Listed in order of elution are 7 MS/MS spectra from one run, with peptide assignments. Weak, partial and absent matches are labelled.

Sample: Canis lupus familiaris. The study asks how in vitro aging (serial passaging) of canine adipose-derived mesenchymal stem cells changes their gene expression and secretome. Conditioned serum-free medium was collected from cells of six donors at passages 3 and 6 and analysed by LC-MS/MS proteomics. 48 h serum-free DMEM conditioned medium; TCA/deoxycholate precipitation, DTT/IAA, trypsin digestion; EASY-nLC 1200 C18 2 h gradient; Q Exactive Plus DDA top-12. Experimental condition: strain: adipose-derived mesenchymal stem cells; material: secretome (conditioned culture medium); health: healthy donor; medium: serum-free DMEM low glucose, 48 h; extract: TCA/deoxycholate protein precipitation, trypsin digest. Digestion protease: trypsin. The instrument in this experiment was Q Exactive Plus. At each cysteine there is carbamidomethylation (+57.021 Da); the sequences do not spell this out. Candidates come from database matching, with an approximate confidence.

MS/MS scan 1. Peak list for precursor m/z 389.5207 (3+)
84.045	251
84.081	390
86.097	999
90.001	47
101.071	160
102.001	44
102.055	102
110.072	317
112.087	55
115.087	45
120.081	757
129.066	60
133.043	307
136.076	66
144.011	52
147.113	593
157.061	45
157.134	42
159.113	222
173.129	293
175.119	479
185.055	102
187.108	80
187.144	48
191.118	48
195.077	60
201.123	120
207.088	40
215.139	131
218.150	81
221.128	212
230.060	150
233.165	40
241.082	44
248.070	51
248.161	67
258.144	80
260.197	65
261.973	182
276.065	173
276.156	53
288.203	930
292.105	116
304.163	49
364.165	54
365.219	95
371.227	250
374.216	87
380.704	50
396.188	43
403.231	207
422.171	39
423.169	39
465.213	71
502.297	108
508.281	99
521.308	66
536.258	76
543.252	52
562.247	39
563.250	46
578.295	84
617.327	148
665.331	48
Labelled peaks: y1 +K (147.11), y2 +T (248.16), y4 +PY (508.28), a2 (221.13), Imm-K-NH3 (84.08), Imm-H (110.07), Imm-F (120.08), Imm-Y (136.08)
Top hit: TFGDTHPYTK, probability 85%
Elemental formula: C53H75N13O17
Cleavages seen: 3 of 9

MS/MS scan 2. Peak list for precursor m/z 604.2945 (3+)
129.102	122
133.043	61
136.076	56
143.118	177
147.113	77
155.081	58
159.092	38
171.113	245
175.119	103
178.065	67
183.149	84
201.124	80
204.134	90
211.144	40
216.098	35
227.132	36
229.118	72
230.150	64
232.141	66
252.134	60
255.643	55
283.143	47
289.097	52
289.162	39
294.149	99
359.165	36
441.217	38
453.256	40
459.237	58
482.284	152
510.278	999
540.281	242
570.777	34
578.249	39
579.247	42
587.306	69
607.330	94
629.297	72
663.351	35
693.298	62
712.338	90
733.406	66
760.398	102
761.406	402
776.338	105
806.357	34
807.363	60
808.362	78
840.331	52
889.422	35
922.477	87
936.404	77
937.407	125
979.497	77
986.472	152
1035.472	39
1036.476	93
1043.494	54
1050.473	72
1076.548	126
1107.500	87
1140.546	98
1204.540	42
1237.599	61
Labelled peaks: no ion series assigned
Top hit: not identified

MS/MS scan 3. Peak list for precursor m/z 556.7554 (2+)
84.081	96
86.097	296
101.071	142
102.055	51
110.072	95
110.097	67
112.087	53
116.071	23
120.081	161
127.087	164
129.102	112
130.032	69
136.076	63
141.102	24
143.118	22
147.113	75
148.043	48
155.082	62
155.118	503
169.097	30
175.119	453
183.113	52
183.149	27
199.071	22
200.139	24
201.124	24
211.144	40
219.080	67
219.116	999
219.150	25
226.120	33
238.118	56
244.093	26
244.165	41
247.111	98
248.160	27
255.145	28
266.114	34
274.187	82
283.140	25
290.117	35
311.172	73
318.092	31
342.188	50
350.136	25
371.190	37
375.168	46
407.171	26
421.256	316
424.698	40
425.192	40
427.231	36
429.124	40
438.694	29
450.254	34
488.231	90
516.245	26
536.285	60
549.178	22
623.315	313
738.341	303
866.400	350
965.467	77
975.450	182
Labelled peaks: y1 +R (175.12), y2 +V (274.19), y3 +F (421.26), y4 +D (536.29), y5 +S (623.32), y6 +D (738.34), y7 +Q (866.40), y8 +V (965.47), b2 +M(ox)V (247.11), b3 +Q (375.17), y7-H2O++ (424.70), y7-NH3++ (425.19), b2-CH4SO (183.11), b3-CH4SO (311.17), a2 (219.12), internal QD (244.09), internal DSD (318.09), internal SDF (350.14), Imm-Q (101.07), Imm-R-NH3 (112.09), Imm-F (120.08)
Top hit: M(ox)VQDSDFVR, probability 99%
Elemental formula: C46H73N13O17S
Cleavages seen: 8 of 8

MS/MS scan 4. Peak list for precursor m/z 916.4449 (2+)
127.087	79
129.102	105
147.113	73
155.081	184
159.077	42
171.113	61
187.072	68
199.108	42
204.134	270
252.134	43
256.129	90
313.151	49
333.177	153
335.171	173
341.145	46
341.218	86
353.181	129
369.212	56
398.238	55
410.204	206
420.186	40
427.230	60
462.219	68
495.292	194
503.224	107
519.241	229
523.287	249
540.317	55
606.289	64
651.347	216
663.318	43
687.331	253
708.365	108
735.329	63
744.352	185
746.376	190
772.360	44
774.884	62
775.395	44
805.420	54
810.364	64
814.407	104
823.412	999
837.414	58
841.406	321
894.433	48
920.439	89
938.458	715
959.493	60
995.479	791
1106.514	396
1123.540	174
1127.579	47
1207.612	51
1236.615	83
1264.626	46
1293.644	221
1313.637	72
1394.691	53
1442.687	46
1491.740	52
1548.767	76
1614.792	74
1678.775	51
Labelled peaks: y1 +K (147.11), y2 +G (204.13), y3 +E (333.18), y4 +E (462.22), y5 +G (519.24), y7 +PA (687.33), y8 +G (744.35), y9 +P (841.41), y10 +P (938.46), y11 +G (995.48), y12 +Q (1123.54), y13 +I (1236.62), y14 +G (1293.64), y15 +T (1394.69), y16 +P (1491.74), y16++ (746.38), y17 +G (1548.77), y17++ (774.88), y18++ +P (823.41), b2 +GE (187.07), b4 +PG (341.15), b9 (837.41), b10 +G (894.43), b15 (1313.64), y1-H2O (129.10), y10-H2O (920.44), y12-NH3 (1106.51), y18-H2O++ (814.41), b5-H2O (420.19), a2 (159.08), a3 (256.13), a4 (313.15), internal PG-CO (127.09), internal PG (155.08), internal GI (171.11), internal PT (199.11), internal PGP (252.13), internal PGPT (353.18), internal PTGI (369.21), internal PGPTG (410.20), internal PGPTGI (523.29)
Top hit: GEPGPTGIQGPPGPAGEEGK, probability 99%
Elemental formula: C78H122N22O29
Cleavages seen: 17 of 19

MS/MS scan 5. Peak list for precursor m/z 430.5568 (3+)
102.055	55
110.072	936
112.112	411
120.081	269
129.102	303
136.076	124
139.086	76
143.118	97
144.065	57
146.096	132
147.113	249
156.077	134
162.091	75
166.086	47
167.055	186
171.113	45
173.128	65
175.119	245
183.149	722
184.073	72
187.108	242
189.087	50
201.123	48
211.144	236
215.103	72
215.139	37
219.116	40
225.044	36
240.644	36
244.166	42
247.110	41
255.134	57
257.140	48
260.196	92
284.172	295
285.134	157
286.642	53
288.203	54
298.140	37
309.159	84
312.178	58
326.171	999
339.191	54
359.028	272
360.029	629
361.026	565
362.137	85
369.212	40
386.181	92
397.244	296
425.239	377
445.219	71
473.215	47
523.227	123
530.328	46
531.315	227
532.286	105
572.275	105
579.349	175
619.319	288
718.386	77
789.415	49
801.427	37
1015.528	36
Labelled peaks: no ion series assigned
Top hit: no confident match

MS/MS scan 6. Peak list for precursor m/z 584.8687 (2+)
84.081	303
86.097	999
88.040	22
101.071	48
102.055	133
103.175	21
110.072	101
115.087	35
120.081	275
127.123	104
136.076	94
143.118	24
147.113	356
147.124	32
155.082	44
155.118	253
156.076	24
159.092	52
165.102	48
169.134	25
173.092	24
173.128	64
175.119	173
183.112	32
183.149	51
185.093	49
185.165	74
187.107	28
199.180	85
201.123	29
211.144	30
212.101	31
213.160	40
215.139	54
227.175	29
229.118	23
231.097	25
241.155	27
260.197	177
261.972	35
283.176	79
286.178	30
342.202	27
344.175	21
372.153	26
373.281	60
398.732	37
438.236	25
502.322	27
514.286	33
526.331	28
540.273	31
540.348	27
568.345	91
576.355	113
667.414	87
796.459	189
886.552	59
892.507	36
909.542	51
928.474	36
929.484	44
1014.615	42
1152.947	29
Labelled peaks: no ion series assigned
Top hit: not identified

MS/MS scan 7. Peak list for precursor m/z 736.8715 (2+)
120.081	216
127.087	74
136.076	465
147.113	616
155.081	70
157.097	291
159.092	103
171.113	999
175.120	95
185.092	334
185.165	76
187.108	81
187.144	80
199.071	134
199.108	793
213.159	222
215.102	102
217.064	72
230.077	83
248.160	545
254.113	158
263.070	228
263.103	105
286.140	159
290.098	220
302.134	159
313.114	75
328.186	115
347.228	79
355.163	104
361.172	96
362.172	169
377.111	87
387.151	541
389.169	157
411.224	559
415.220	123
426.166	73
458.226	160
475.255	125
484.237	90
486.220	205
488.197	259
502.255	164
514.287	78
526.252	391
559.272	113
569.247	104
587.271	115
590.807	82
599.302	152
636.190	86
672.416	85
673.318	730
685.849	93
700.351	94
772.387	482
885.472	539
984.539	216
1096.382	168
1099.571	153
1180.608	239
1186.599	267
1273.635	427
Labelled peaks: no ion series assigned
Top hit: unassigned